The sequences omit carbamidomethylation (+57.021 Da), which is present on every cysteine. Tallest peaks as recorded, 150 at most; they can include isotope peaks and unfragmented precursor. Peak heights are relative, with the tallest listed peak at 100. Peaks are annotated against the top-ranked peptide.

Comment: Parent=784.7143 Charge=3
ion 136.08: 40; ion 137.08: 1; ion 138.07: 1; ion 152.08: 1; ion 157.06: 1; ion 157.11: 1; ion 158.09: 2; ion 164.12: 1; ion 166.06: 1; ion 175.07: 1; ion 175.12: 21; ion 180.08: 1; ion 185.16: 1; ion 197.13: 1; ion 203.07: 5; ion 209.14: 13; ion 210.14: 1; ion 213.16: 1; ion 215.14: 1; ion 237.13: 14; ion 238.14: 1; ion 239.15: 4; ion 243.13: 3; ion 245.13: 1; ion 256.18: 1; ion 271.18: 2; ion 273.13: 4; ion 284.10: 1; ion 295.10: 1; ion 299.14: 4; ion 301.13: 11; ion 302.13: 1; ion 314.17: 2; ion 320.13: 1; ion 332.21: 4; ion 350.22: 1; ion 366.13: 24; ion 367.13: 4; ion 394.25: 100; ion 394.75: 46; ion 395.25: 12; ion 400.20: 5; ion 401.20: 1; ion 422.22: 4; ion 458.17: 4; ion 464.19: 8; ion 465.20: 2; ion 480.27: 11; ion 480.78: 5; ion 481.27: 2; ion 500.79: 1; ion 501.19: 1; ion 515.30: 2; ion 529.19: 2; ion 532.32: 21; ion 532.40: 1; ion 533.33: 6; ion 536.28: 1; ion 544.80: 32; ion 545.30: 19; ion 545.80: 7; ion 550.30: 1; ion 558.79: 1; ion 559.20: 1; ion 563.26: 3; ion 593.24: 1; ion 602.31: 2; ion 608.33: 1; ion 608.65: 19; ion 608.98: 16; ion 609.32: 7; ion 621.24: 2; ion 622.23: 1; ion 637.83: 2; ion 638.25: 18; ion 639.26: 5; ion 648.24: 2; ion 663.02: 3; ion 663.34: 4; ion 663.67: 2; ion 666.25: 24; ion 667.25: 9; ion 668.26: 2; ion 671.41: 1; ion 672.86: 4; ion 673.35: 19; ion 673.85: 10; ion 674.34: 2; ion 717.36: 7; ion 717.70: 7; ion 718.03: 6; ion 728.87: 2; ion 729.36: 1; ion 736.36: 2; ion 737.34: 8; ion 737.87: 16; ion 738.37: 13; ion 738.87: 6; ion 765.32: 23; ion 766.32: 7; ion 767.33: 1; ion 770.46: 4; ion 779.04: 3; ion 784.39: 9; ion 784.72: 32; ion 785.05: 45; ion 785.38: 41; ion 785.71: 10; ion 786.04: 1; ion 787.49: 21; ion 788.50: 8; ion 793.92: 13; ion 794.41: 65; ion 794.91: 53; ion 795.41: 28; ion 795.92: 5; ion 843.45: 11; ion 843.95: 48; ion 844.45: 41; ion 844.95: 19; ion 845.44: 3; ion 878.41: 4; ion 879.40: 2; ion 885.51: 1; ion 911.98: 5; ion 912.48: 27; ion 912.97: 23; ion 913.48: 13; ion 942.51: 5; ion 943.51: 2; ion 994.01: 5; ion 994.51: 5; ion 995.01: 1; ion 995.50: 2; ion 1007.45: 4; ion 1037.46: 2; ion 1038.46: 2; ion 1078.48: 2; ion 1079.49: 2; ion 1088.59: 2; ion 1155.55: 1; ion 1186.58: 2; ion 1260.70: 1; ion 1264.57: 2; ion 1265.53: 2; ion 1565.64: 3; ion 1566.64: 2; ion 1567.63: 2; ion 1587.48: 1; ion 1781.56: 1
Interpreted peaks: 175.12 y1 +R | 532.32 y4 +PFI | 787.49 y6 +VR | 394.25 y6++ | 480.27 y8++ +GD | 1088.59 y9 +E | 544.80 y9++ | 602.31 y10++ +N(deam) | 637.83 y11++ +A | 673.35 y12++ +A | 737.87 y13++ +E | 794.41 y14++ +L | 843.95 y15++ +V | 912.48 y16++ +H | 994.01 y17++ +Y | 717.36 y18+++ +Y | 203.07 b2 +SD | 366.13 b3 +Y | 529.19 b4 +Y | 666.25 b5 +H | 765.32 b6 +V | 878.41 b7 +L | 1007.45 b8 +E | 1078.48 b9 +A | 1565.64 b14 | 157.11 y1-H2O | 158.09 y1-NH3 | 271.18 y2-NH3 | 515.30 y4-NH3 | 770.46 y6-NH3 | 942.51 y8-NH3 | 536.28 y9-NH3++ | 1186.58 y10-NH3 | 728.87 y13-H2O++ | 729.36 y13-NH3++ | 648.24 b5-H2O | 175.07 a2 | 638.25 a5 | 779.04 prec-NH3+++ | 784.72 prec+++ | 185.16 internal-VL-CO | 209.14 internal-HV-CO | 213.16 internal-VL | 215.14 internal-LE-CO | 237.13 internal-HV | 243.13 internal-LE | 245.13 internal-PF | 256.18 internal-VR | 273.13 internal-YH-CO | 301.13 internal-YH | 314.17 internal-LEA | 350.22 internal-HVL | 400.20 internal-YHV | 464.19 internal-YYH | 563.26 internal-YYHV | 136.08 Imm-Y | 137.08 Imm-Y M+1 | 210.14 internal-HV-CO M+1 | 238.14 internal-HV M+1 | 302.13 internal-YH M+1 | 367.13 b3 M+1 | 394.75 y6++ M+1 | 395.25 y6++ M+2 | 401.20 internal-YHV M+1 | 465.20 internal-YYH M+1 | 480.78 y8++ M+1 | 481.27 y8++ M+2 | 533.33 y4 M+1 | 545.30 y9++ M+1 | 545.80 y9++ M+2 | 639.26 a5 M+1 | 667.25 b5 M+1 | 668.26 b5 M+2 | 673.85 y12++ M+1 | 674.34 y12++ M+2 | 738.37 y13++ M+1 | 738.87 y13++ M+2 | 766.32 b6 M+1 | 767.33 b6 M+2 | 785.05 prec+++ M+1 | 785.38 prec+++ M+2 | 785.71 prec+++ M+3 | 788.50 y6 M+1 | 794.91 y14++ M+1 | 795.41 y14++ M+2 | 795.92 y14++ M+3 | 844.45 y15++ M+1 | 844.95 y15++ M+2 | 845.44 y15++ M+3 | 912.97 y16++ M+1 | 913.48 y16++ M+2 | 943.51 y8-NH3 M+1 | 994.51 y17++ M+1 | 995.01 y17++ M+2 | 1079.49 b9 M+1 | 1566.64 b14 M+1
Assignment: SDYYHVLEAAN(deam)EGDVRPFIR
Assignment confidence: 0.99
Mods: deamidation on N11
Explained intensity: 87%
Bonds covered: 14 of 19
Species: Homo sapiens
Order not fixed by the main ion series: S1-D2, G13-D14, V15-R16, P17-I19

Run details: The sample derives from Homo sapiens. The sample: method: LC-MS/MS Q Exactive. Enzymatic digestion was performed using trypsin. Frag. method: HCD.